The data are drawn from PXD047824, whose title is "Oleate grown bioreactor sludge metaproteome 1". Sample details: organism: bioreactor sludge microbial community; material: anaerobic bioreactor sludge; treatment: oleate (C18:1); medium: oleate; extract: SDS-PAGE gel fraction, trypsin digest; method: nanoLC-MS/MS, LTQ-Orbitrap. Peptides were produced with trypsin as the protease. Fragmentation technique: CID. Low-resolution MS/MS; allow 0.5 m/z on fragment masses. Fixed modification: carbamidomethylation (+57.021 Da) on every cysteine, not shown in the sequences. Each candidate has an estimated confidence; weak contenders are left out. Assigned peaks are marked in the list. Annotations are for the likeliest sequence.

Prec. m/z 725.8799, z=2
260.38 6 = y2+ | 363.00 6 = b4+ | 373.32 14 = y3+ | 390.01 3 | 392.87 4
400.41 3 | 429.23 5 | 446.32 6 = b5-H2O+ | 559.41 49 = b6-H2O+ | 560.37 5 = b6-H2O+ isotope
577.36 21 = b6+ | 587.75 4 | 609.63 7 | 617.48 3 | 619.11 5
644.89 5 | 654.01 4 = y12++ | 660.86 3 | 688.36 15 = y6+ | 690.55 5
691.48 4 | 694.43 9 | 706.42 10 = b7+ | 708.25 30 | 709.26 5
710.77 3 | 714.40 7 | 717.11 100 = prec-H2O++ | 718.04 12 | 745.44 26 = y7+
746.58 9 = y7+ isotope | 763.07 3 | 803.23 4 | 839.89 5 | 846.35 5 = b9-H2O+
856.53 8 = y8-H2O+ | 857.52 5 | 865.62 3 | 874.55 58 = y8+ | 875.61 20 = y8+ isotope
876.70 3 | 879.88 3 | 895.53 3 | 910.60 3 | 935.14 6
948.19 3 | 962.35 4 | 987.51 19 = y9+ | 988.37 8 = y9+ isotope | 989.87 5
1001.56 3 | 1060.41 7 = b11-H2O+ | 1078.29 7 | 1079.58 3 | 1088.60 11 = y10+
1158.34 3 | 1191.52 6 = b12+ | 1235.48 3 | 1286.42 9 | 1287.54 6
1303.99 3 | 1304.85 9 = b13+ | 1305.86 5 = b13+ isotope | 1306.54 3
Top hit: SGAM[Oxidation]TIEGTDVLLK (confidence 99%)
Matched intensity: 67%; Termini: one end was not made by the enzyme